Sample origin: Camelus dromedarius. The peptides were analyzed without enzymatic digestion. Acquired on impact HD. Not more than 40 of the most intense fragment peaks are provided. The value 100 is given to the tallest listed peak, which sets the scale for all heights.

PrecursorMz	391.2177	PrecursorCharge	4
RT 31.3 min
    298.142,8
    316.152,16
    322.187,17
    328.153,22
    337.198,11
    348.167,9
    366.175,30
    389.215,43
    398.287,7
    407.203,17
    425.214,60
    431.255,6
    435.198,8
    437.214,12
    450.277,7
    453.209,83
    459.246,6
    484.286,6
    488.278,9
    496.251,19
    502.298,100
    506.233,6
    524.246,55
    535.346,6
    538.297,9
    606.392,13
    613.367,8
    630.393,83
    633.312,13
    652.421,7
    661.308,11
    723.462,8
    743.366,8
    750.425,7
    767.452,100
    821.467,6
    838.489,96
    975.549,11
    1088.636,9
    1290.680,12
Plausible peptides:
* SALSDLHAHKLRVD (prob. 0.99)
Modified residues: none | Elemental formula: C67H112N22O21 | Monoisotopic mass: 1560.8372 Da | Backbone bonds with an ion: 8 of 13 | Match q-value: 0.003
Labelled peaks:
- internal LSD-H2O, 298.142
- internal LSD, 316.152
- internal LHA, 322.187
- internal AHK, 337.198
- internal DLH, 366.175
- y3, 389.215
- internal KLR, 398.287
- internal DLHA, 437.214
- internal SDLH, 453.209
- internal LHAH, 459.246
- y4-H2O, 484.286
- y8++, 488.278
- y4, 502.298
- internal HKLR, 535.346
- y5-NH3, 613.367
- y5, 630.393
- y6-NH3, 750.425
- y6, 767.452
- y7-NH3, 821.467
- y7, 838.489
- y8, 975.549
- y9, 1088.636
- y11, 1290.680